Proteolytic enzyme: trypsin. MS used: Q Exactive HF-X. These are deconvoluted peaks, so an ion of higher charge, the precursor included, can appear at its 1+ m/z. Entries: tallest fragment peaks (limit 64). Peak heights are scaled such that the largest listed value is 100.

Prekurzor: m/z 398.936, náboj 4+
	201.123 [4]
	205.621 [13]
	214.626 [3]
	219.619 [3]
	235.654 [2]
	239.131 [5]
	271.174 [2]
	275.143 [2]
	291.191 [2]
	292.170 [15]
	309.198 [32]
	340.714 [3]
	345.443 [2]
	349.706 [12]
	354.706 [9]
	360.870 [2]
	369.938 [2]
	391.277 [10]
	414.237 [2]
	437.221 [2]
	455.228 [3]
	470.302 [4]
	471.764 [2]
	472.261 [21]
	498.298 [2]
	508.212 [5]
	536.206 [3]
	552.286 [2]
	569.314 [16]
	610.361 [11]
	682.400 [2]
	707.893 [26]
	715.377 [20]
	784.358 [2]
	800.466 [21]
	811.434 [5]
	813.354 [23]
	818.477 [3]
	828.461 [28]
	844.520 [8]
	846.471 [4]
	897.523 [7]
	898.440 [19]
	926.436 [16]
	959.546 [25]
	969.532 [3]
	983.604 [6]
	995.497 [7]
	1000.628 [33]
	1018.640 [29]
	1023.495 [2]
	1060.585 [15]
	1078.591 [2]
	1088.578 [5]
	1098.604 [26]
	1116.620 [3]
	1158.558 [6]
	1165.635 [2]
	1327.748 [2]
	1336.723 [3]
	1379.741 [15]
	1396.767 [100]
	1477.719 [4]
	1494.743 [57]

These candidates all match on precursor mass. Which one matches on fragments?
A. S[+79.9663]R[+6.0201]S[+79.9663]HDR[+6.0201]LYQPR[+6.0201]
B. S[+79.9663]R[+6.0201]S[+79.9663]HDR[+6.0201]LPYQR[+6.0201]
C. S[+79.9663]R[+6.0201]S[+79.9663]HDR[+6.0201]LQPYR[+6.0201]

S[+79.9663]R[+6.0201]S[+79.9663]HDR[+6.0201]LPYQR[+6.0201], option B.

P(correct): 99%
Matched peaks:
309.198	y2
472.261	y3
569.314	y4
682.400	y5
844.520	y6
959.546	y7
292.170	y2-NH3
552.286	y4-NH3
471.764	y7-NH3²⁺
1078.591	y8-H2O
1165.635	y9-H3PO4
1327.748	y10-H3PO4
536.206	b4-H3PO4
813.354	b6-H3PO4
926.436	b7-H3PO4
1023.495	b8-H3PO4